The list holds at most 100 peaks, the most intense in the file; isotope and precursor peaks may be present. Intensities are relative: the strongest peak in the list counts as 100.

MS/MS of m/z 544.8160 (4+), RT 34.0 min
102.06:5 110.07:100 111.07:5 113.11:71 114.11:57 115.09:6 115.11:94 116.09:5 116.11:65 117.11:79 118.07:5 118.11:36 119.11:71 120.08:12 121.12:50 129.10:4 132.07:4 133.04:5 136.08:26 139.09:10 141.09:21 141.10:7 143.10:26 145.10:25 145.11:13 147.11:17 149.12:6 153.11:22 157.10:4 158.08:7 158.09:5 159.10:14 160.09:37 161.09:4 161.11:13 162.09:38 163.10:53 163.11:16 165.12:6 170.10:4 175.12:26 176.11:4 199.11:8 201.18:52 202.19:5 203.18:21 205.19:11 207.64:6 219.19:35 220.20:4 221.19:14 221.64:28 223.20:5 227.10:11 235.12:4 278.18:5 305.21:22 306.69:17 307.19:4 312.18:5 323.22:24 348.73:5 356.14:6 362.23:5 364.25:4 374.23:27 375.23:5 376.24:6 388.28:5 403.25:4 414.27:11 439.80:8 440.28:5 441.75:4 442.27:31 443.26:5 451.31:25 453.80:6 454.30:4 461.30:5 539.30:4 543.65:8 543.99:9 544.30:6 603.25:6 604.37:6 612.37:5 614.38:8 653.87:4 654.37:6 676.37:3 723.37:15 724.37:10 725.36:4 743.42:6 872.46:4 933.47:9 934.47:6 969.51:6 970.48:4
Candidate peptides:
1) [iTRAQ8plex]-HLGYK[iTRAQ8plex]PEEYK[iTRAQ8plex] (confidence 99%)
PTMs: an iTRAQ 8-plex tag on the N-terminus, an iTRAQ 8-plex tag on K5 and an iTRAQ 8-plex tag on K10; Precursor error: -4.9 ppm; Cleavages seen: 8 of 9; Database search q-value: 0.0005; Protein: Unconventional myosin-Ic (MYO1C, O00159); Position in protein: 700-709; Organism: Homo sapiens; Residues the ladder does not order: Y4-K5
Marked peaks: 102.06 (imm. E), 110.07 (imm. H), 111.07 (imm. H isotope), 113.11 (reporter ion), 114.11 (reporter ion), 115.11 (reporter ion), 116.11 (reporter ion), 117.11 (reporter ion), 118.11 (reporter ion), 119.11 (reporter ion), 121.12 (reporter ion), 136.08 (imm. Y), 221.64 (b1++), 278.18 (b2++), 305.21 (whole tag), 306.69 (b3++), 307.19 (b3++ isotope), 356.14 (int. PEE), 403.25 (b5+++), 414.27 (a1+), 442.27 (b1+), 451.31 (y1+), 604.37 (b5++), 612.37 (b3+), 614.38 (y2+), 743.42 (y3+), 872.46 (y4+), 969.51 (y5+)

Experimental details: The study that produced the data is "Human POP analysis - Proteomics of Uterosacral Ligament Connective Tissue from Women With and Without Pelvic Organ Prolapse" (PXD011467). The sample was sourced from Homo sapiens. Sample conditions: material: uterosacral ligament connective tissue. The proteins underwent trypsin digestion. Instrument = Q Exactive.